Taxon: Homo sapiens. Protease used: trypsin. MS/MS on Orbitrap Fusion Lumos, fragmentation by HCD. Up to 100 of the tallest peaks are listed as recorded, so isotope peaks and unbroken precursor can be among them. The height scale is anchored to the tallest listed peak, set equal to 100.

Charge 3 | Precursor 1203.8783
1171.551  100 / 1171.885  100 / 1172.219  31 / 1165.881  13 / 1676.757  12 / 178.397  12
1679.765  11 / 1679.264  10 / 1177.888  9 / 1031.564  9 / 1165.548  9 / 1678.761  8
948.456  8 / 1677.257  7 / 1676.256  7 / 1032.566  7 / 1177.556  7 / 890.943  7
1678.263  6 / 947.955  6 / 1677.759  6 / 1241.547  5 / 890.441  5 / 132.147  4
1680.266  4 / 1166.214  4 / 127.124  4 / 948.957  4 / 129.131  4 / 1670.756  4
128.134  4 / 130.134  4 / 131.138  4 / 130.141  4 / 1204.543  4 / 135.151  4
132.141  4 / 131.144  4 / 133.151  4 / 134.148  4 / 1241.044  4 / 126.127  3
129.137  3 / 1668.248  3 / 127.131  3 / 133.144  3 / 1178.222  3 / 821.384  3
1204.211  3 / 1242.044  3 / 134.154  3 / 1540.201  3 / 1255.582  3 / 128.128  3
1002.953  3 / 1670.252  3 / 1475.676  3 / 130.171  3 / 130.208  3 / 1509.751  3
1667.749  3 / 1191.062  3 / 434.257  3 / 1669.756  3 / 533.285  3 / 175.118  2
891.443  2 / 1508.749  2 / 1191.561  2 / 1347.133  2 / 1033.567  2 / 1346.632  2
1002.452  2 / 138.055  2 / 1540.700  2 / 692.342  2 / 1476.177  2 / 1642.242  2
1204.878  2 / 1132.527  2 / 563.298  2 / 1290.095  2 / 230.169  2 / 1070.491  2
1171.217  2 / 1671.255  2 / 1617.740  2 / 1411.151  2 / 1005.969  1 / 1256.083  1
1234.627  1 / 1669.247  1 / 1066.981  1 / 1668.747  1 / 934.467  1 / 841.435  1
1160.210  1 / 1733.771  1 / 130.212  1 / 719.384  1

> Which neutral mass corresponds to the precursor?
First m/z − 1.00728, then × 3: 3608.613 Da.

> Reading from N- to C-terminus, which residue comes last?
R = arginine.

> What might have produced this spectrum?
[TMTpro]-EEEEIS[Phospho]ELQEDDRDQFSDQLASVGMLGR - 0.99

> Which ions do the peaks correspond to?
1031.564 [y10], 948.456 [y17^2 isotope], 1032.566 [y10 isotope], 890.943 [y16^2 isotope], 947.955 [y17^2], 1241.547 [b18-H3PO4^2 isotope], 890.441 [y16^2], 132.147 [reporter], 127.124 [reporter], 948.957 [y17^2 2nd isotope], 129.131 [reporter], 128.134 [reporter], 130.134 [reporter], 131.138 [reporter], 130.141 [reporter], 135.151 [reporter], 132.141 [reporter], 131.144 [reporter], 133.151 [reporter], 134.148 [reporter], 1241.044 [b18-H3PO4^2], 126.127 [reporter], 129.137 [reporter], 127.131 [reporter], 133.144 [reporter], 821.384 [b4], 1242.044 [b18-H3PO4^2 2nd isotope], 134.154 [reporter], 128.128 [reporter], 1002.953 [b14-H3PO4^2 isotope], 1509.751 [y14 isotope], 434.257 [b1], 533.285 [y5], 175.118 [y1], 891.443 [y16^2 2nd isotope], 1508.749 [y14], 1033.567 [y10 2nd isotope], 1002.452 [b14-H3PO4^2], 692.342 [b3], 1132.527 [b7-H3PO4], 563.298 [b2], 1171.217 [p-H3PO4^3], 1617.740 [b11-H3PO4], 934.467 [b5], 719.384 [y7]